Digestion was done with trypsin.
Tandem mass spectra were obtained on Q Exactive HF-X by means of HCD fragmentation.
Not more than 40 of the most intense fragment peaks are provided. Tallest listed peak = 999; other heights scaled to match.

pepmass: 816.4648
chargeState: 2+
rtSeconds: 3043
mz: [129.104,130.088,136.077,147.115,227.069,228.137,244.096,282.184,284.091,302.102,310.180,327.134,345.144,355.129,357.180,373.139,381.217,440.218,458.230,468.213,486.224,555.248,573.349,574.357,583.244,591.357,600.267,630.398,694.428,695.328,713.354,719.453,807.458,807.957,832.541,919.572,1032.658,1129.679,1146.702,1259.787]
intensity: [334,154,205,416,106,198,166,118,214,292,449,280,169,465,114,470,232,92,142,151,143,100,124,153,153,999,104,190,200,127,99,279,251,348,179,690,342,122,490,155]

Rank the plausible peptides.
EDGALNLSLKPLAYK, probability 0.99

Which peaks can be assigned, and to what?
129.10 is y(1)-H2O+; 130.09 is y(1)-NH3+; 136.08 is Imm-Y; 147.12 is y(1)+; 227.07 is b(2)-H2O+; 228.14 is LN internal; 244.10 is DGA internal; 282.18 is PLA internal; 284.09 is b(3)-H2O+; 302.10 is b(3)+; 310.18 is y(2)+; 345.14 is a(4)+; 355.13 is b(4)-H2O+; 357.18 is DGAL internal; 373.14 is b(4)+; 381.22 is y(3)+; 458.23 is a(5)+; 468.21 is b(5)-H2O+; 486.22 is b(5)+; 583.24 is b(6)-NH3+; 591.36 is y(5)+; 600.27 is b(6)+; 630.40 is y(11)++; 694.43 is y(13)++; 713.35 is b(7)+; 719.45 is y(6)+; 807.46 is precursor-H2O++; 807.96 is precursor-NH3++; 832.54 is y(7)+; 919.57 is y(8)+; 1032.66 is y(9)+; 1129.68 is y(10)-NH3+; 1146.70 is y(10)+; 1259.79 is y(11)+

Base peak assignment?
The identity of the m/z 591.357 peak is y(5)+: the last 5 residues (PLAYK), charge 1+.

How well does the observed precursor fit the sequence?
The theoretical m/z is 816.4538, which gives an error of +13.5 ppm.

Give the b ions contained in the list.
b3, b4, b5, b6 and b7.

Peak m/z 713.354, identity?
It is b(7)+ at m/z 713.354: the first 7 residues (EDGALNL), charge 1+.